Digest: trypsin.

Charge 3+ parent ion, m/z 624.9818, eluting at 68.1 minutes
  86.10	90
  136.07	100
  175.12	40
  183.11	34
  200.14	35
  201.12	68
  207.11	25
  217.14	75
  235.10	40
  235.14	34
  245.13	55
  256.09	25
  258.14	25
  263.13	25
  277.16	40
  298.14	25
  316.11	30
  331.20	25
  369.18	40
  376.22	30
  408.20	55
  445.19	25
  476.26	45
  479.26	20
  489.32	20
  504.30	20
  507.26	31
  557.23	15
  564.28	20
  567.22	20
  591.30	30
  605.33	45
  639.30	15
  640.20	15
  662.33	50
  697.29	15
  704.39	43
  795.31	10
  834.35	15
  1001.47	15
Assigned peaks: L/I immonium at 86.10, Y immonium at 136.07, a2 at 217.14, b2 at 245.13, y2-H2O at 258.14, internal AED at 316.11, internal LYV at 376.22, b3 at 408.20, internal DSLE at 445.19, y4 at 476.26, a4 at 479.26, b4 at 507.26, y5 at 591.30, y6 at 662.33, y9-H2O at 1001.47
Top hit: MLYVIYAEDIADSLEK (confidence 0.90)
Elemental formula: C85H133N17O28S
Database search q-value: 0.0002
Observed mass: 1871.924 Da